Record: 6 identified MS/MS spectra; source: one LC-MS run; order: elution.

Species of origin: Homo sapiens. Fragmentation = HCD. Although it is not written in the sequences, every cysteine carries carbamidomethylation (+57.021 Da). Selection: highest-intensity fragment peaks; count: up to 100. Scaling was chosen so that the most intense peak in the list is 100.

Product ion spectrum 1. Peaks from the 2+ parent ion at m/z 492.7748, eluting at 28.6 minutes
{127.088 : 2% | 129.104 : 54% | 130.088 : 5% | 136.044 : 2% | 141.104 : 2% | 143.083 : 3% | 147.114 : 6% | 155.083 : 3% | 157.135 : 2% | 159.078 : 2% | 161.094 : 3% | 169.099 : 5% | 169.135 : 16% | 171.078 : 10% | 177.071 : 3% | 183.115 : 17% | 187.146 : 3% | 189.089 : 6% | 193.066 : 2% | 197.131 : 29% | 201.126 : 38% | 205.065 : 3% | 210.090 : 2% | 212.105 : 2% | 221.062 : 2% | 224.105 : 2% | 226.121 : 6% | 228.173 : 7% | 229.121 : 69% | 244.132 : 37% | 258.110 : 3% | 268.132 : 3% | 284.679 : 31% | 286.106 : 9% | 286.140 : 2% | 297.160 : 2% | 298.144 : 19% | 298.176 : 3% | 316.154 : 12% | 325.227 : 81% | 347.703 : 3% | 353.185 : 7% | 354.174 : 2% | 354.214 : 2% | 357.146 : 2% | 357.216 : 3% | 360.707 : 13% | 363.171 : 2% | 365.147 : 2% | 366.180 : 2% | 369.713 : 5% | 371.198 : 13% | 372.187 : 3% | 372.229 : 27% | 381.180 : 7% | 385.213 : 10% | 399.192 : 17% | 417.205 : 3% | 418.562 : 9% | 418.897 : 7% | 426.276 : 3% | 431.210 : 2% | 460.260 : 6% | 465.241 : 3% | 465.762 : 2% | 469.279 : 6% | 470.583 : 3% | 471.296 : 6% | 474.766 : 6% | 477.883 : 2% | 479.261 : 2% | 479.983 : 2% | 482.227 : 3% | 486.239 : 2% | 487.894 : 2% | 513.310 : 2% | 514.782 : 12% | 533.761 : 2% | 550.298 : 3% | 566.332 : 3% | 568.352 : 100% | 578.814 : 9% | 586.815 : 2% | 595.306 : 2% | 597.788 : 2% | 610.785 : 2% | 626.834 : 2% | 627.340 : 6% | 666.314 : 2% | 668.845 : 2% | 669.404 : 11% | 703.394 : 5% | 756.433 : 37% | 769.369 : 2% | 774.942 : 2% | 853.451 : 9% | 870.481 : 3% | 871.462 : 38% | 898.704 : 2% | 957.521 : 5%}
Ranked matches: {"IDSTPVKPAG": "very strong"}
Ions assigned:
- PA-CO internal, 141.104
- ST-CO internal, 161.094
- PA internal, 169.099
- PV-CO internal, 169.135
- ST-H2O internal, 171.078
- ST internal, 189.089
- PV internal, 197.131
- a2+, 201.126
- y3-H2O+, 226.121
- VK internal, 228.173
- b2+, 229.121
- y3+, 244.132
- y6++, 284.679
- b3-H2O+, 298.144
- b3+, 316.154
- PVK internal, 325.227
- y8-H2O++, 369.713
- y4+, 372.229
- STPV internal, 385.213
- b4-H2O+, 399.192
- b4+, 417.205
- TPVK internal, 426.276
- y5+, 471.296
- y6+, 568.352
- y7+, 669.404
- y8+, 756.433
- y9-H2O+, 853.451
- y9+, 871.462

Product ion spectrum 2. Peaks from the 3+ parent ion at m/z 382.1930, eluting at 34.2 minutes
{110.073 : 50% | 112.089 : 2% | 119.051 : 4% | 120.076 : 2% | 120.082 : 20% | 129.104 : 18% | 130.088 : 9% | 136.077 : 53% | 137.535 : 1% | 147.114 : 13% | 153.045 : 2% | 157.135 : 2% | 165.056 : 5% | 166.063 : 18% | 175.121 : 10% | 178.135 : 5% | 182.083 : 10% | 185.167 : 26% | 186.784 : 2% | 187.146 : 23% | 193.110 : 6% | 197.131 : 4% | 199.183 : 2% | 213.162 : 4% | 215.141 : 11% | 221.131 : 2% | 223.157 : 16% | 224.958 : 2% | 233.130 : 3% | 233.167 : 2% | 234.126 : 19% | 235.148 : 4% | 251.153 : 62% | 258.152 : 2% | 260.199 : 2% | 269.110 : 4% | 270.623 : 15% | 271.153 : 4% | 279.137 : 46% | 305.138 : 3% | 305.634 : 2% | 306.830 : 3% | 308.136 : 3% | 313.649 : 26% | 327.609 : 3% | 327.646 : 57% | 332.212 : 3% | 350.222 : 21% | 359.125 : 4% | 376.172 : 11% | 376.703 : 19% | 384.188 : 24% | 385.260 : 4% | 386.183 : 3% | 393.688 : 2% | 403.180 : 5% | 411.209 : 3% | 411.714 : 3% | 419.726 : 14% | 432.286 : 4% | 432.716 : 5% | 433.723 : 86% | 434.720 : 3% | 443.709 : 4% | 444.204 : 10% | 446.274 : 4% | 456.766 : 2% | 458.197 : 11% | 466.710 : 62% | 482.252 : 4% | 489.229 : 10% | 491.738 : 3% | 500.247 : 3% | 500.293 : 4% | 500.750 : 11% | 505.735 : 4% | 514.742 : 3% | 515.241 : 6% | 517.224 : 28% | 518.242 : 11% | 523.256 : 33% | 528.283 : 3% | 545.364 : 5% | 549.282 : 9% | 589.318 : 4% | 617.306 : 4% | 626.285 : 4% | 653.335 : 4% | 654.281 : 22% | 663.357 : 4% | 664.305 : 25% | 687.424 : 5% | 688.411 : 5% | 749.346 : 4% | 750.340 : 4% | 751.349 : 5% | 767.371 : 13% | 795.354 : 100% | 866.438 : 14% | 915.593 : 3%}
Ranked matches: {"VLHMDRNPY": "very strong"}
Ions assigned:
- imm(H), 110.073
- imm(R-NH3), 112.089
- imm(Y), 136.077
- y1+, 182.083
- a2+, 185.167
- b2+, 213.162
- LH-CO internal, 223.157
- LH internal, 251.153
- HM internal, 269.110
- RN internal, 271.153
- y2+, 279.137
- b3-H2O+, 332.212
- b3+, 350.222
- b6++, 376.703
- DRN internal, 386.183
- MDR internal, 403.180
- b7++, 433.723
- y7-NH3++, 458.197
- y7++, 466.710
- b8++, 482.252
- y8-NH3++, 514.742
- MDRN internal, 517.224
- y8++, 523.256
- y4+, 549.282
- y5+, 664.305
- y6+, 795.354
- b7+, 866.438

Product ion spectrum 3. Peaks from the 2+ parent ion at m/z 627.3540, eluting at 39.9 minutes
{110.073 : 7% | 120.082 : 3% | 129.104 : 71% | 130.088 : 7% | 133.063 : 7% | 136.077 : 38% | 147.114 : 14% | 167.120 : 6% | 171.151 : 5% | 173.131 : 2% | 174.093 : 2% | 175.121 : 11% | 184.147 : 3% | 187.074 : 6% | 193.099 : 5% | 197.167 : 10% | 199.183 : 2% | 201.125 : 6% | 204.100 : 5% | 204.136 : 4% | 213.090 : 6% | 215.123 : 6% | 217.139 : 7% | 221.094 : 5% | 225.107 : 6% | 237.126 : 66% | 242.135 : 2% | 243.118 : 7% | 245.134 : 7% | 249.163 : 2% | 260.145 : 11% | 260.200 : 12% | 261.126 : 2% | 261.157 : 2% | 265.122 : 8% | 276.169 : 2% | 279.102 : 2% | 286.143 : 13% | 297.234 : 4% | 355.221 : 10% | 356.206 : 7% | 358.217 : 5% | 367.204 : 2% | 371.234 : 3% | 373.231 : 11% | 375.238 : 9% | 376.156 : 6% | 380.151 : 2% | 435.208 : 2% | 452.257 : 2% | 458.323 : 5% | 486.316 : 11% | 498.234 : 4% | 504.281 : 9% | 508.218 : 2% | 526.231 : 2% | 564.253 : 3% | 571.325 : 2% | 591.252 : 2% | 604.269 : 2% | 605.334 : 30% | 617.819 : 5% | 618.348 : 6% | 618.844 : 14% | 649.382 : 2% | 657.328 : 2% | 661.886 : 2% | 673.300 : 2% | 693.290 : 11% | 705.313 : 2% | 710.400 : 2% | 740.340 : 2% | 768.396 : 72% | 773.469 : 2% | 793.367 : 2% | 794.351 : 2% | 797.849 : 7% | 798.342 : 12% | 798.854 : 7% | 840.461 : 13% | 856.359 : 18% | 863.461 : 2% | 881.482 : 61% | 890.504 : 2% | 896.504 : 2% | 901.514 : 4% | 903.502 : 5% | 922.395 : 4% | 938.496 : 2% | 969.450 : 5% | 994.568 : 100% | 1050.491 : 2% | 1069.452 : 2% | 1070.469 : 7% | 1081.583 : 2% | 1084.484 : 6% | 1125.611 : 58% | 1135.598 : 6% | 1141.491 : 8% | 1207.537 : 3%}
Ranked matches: {"KMLLYTEVTR": "very strong"}
Ions assigned:
- imm(Y), 136.077
- VT-CO internal, 173.131
- y1+, 175.121
- VT internal, 201.125
- ML-CO internal, 217.139
- YT-CO internal, 237.126
- b2-H2O+, 242.135
- b2-NH3+, 243.118
- ML internal, 245.134
- b2+, 260.145
- YT internal, 265.122
- y2+, 276.169
- b3-H2O+, 355.221
- b3-NH3+, 356.206
- MLL internal, 358.217
- b6-NH3++, 367.204
- b3+, 373.231
- y3+, 375.238
- a4+, 458.323
- b4+, 486.316
- y4+, 504.281
- y5+, 605.334
- prec-H2O++, 618.348
- prec-NH3++, 618.844
- b5+, 649.382
- y6+, 768.396
- y7+, 881.482
- y8+, 994.568
- y9+, 1125.611

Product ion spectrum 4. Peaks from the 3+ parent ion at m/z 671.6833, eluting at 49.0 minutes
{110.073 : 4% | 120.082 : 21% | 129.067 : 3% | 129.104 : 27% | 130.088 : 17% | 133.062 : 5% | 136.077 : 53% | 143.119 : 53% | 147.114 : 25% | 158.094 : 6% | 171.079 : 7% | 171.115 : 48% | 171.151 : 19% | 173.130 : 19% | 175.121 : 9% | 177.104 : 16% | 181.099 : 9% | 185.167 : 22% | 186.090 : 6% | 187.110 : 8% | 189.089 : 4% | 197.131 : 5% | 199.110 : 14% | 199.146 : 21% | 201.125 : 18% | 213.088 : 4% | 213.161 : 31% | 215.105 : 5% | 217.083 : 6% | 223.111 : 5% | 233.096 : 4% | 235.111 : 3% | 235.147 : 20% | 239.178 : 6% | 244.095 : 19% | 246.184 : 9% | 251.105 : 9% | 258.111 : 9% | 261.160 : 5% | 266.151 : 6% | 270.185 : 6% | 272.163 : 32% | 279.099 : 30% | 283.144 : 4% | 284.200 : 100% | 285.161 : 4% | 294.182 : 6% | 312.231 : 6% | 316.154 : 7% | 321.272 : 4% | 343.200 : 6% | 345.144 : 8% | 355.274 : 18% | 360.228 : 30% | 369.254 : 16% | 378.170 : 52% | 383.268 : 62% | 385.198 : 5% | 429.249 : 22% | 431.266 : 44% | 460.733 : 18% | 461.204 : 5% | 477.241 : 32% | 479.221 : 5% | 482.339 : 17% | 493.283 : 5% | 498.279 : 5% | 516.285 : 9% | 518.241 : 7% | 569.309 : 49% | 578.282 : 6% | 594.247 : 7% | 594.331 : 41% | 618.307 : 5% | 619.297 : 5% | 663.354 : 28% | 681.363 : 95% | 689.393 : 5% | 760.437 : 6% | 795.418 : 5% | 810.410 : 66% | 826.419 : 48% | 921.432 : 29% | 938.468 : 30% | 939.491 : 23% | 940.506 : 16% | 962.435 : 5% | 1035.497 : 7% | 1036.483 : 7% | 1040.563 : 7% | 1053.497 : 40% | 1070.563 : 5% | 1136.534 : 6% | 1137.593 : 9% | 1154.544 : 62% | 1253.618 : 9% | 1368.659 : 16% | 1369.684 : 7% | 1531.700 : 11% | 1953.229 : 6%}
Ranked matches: {"GIIVVYDVTDQESYANVK": "very strong"}
Ions assigned:
- y1-H2O+, 129.104
- y1-NH3+, 130.088
- imm(Y), 136.077
- a2+, 143.119
- y1+, 147.114
- AN-CO internal, 158.094
- b2+, 171.115
- VV-CO internal, 171.151
- VT-CO internal, 173.130
- IV-CO internal, 185.167
- AN internal, 186.090
- DV-CO internal, 187.110
- TD-CO internal, 189.089
- VV internal, 199.146
- VT internal, 201.125
- IV internal, 213.161
- DV internal, 215.105
- TD internal, 217.083
- SY-CO internal, 223.111
- SY-H2O internal, 233.096
- YA internal, 235.111
- DQ internal, 244.095
- y2+, 246.184
- SY internal, 251.105
- QE internal, 258.111
- YD internal, 279.099
- b3+, 284.200
- ANV internal, 285.161
- IVV internal, 312.231
- DVT internal, 316.154
- y3-NH3+, 343.200
- TDQ internal, 345.144
- a4+, 355.274
- y3+, 360.228
- VYD internal, 378.170
- b4+, 383.268
- y4+, 431.266
- y8-H2O++, 460.733
- VVYD internal, 477.241
- YDVT internal, 479.221
- b5+, 482.339
- y9-H2O++, 518.241
- y5+, 594.331
- y11-H2O++, 618.307
- y6-H2O+, 663.354
- y6+, 681.363
- b7+, 760.437
- y7+, 810.410
- y8-NH3+, 921.432
- y8+, 938.468
- y9+, 1053.497
- y10-H2O+, 1136.534
- y10+, 1154.544
- y11+, 1253.618
- y13+, 1531.700

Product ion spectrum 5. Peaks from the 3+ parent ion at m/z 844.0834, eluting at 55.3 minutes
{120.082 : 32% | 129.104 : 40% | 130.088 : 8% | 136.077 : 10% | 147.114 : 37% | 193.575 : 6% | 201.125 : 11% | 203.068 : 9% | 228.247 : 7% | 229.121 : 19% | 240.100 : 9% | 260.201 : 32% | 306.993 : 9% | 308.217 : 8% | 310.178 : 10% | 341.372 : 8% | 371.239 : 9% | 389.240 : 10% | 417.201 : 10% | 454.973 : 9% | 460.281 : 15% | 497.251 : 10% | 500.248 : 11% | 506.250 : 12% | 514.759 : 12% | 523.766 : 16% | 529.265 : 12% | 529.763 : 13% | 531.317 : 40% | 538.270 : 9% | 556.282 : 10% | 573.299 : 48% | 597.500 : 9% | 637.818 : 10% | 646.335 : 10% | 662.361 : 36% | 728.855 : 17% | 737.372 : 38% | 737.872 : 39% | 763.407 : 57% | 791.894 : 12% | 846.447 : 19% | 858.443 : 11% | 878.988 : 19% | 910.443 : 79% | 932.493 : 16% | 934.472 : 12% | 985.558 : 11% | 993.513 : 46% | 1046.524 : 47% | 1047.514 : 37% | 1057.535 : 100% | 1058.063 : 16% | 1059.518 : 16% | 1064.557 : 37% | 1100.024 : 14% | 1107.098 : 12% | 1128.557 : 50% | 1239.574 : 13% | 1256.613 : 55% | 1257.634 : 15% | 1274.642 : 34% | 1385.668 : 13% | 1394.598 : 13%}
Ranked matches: {"LETSAKNATNVEQSFM[Oxidation]TMAAEIK": "strong"}
Ions assigned:
- imm(F), 120.082
- y1-H2O+, 129.104
- y1-NH3+, 130.088
- y1+, 147.114
- y2+, 260.201
- y3-H2O+, 371.239
- y3+, 389.240
- y4+, 460.281
- y9++, 529.265
- y9++ 13C, 529.763
- y5+, 531.317
- y6+, 662.361
- b14-NH3++, 728.855
- b14++, 737.372
- b14++ 13C, 737.872
- y7+, 763.407
- y8-CH4SO+, 846.447
- y8+, 910.443
- y9-CH4SO+, 993.513
- y9+, 1057.535

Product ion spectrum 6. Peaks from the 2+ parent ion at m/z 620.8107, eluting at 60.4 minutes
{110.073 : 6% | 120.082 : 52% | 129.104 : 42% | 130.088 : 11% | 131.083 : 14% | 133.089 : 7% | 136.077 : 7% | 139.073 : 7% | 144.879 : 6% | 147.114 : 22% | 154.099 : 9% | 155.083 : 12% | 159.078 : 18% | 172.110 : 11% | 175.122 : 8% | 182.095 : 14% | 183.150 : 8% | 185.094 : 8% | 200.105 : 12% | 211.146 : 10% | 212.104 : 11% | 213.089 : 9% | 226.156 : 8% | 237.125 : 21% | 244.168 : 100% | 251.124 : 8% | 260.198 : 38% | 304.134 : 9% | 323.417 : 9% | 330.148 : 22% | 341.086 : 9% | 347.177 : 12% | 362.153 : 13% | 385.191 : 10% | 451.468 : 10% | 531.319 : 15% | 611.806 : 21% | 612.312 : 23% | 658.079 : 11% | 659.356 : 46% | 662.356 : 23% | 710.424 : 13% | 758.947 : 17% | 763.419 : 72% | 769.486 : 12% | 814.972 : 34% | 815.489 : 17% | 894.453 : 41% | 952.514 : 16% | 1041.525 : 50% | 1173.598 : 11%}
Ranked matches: {"QAFMTMAAEIK": "very strong"}
Ions assigned:
- imm(F), 120.082
- y1-H2O+, 129.104
- y1-NH3+, 130.088
- y1+, 147.114
- a2+, 172.110
- b2-H2O+, 182.095
- b2+, 200.105
- y2+, 260.198
- TMA internal, 304.134
- b3-NH3+, 330.148
- b3+, 347.177
- y5+, 531.319
- prec-H2O++, 611.806
- prec-H2O++ 13C, 612.312
- y6+, 662.356
- y7+, 763.419
- y8+, 894.453
- y9+, 1041.525